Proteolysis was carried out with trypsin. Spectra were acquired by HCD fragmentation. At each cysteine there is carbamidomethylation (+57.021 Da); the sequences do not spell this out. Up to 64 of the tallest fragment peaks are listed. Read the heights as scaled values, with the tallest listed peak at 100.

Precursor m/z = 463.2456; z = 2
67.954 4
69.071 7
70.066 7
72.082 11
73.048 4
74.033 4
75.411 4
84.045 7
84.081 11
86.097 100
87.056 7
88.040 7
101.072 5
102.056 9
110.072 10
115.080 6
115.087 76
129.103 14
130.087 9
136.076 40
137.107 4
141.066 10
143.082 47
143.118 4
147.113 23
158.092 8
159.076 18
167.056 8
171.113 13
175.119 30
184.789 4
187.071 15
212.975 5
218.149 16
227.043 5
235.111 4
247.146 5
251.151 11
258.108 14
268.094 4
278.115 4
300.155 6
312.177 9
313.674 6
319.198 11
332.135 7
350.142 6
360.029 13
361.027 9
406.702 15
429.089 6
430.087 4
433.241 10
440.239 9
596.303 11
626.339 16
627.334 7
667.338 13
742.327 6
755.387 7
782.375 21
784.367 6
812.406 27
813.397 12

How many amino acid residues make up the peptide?
The peptide is 8 residues long.

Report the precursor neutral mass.
924.477 Da, the result of (m/z minus 1.00728) times 2.

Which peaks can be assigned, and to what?
m/z 175.119: y1
m/z 312.177: y2
m/z 440.239: y3
m/z 626.339: y5
m/z 313.674: y5^2
m/z 755.387: y6
m/z 812.406: y7
m/z 406.702: y7^2
m/z 171.113: b2
m/z 300.155: b3
m/z 158.092: y1-17
m/z 596.303: b6-18
m/z 143.118: a2
m/z 72.082: imm. V
m/z 84.045: imm. E-18
m/z 86.097: imm. L/I
m/z 101.072: imm. Q
m/z 102.056: imm. E
m/z 110.072: imm. H

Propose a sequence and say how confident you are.
1. IGESVQHR: 0.99
Likely interfering peptide: AADAYNTAK, 2+, precursor 462.72. Ions: b2 143.082, y1 147.113, y2 218.149, b3 258.108, y3 319.198, y4 433.241, y7 782.375